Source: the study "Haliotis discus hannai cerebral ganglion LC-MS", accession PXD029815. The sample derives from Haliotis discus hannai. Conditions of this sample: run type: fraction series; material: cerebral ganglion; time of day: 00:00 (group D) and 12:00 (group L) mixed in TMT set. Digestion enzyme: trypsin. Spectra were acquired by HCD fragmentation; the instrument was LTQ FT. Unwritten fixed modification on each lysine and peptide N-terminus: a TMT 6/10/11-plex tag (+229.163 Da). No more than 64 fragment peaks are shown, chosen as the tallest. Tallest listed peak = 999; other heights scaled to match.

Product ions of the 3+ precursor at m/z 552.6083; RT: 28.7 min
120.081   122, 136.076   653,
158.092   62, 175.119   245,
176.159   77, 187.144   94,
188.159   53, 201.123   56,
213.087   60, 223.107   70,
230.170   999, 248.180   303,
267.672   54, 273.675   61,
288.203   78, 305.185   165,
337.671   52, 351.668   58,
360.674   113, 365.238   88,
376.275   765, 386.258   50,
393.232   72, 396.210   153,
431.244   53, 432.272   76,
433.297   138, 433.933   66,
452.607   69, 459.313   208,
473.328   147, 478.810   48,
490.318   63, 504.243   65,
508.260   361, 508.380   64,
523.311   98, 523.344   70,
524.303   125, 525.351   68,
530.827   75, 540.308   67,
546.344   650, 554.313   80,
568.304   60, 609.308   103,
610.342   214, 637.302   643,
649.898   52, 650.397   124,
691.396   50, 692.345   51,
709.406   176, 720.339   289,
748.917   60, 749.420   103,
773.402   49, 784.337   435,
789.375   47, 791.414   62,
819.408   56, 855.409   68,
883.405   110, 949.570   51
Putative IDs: {"YDEM(+15.99)VYSM(+15.99)K": "confident"}
Modified residues: oxidation on M4 and oxidation on M8
Formula: C67[13C]8H116N12[15N]2O23S2
Precursor error: +2.6 ppm
Intensity explained: 61%
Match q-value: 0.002
Source protein: 14-3-3 protein epsilon (A0A977THL8)
Protein positions: 28-36
Neutral mass: 1654.803 Da
Annotated peaks:
120.081   122 n/a, 136.076   653 Y immonium,
158.092   62 n/a, 175.119   245 n/a,
176.159   77 n/a, 187.144   94 n/a,
188.159   53 n/a, 201.123   56 n/a,
213.087   60 n/a, 223.107   70 n/a,
230.170   999 whole tag, 248.180   303 n/a,
267.672   54 n/a, 273.675   61 n/a,
288.203   78 n/a, 305.185   165 n/a,
337.671   52 n/a, 351.668   58 n/a,
360.674   113 n/a, 365.238   88 a1,
376.275   765 y1, 386.258   50 n/a,
393.232   72 b1, 396.210   153 n/a,
431.244   53 n/a, 432.272   76 n/a,
433.297   138 n/a, 433.933   66 n/a,
452.607   69 n/a, 459.313   208 y2-CH4SO,
473.328   147 n/a, 478.810   48 n/a,
490.318   63 n/a, 504.243   65 n/a,
508.260   361 b2, 508.380   64 n/a,
523.311   98 y2, 523.344   70 n/a,
524.303   125 n/a, 525.351   68 n/a,
530.827   75 n/a, 540.308   67 n/a,
546.344   650 y3-CH4SO, 554.313   80 n/a,
568.304   60 n/a, 609.308   103 a3,
610.342   214 y3, 637.302   643 b3,
649.898   52 n/a, 650.397   124 n/a,
691.396   50 n/a, 692.345   51 n/a,
709.406   176 y4-CH4SO, 720.339   289 b4-CH4SO,
748.917   60 n/a, 749.420   103 n/a,
773.402   49 y4, 784.337   435 b4,
789.375   47 n/a, 791.414   62 n/a,
819.408   56 b5-CH4SO, 855.409   68 a5,
883.405   110 b5, 949.570   51 n/a